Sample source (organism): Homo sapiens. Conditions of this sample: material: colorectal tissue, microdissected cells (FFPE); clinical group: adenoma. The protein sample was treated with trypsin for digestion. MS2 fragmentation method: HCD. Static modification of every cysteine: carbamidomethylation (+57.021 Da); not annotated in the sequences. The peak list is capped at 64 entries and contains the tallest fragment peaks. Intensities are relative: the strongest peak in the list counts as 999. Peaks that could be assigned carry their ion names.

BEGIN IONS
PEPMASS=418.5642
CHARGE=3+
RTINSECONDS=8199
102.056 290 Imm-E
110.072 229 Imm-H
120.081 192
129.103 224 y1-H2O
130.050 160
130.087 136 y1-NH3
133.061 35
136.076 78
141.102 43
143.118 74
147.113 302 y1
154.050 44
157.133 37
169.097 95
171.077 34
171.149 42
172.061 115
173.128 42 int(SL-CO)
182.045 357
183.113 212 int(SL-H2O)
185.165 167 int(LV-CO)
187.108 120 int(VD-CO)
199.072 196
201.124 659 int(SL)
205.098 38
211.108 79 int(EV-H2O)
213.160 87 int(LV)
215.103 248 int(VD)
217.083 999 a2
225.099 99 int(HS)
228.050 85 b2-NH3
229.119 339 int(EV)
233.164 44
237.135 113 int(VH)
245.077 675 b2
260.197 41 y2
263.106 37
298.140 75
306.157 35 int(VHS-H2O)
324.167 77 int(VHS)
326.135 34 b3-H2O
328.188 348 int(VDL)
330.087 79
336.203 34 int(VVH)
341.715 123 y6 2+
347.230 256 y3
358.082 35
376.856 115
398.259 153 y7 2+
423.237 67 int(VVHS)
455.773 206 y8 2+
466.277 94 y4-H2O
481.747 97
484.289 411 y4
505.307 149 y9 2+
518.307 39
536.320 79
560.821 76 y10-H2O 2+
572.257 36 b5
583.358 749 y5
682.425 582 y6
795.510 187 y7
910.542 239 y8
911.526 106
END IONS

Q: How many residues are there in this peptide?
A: Its length is 11 residues.

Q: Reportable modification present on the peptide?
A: Yes, it bears deamidation on N1.

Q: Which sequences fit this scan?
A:
1. N[Deamidated]EVDLVVHSLK (0.99)

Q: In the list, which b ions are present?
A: b2 and b5.

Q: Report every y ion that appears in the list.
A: y1, y2, y3, y4, y5, y6, y7, y8 and y9.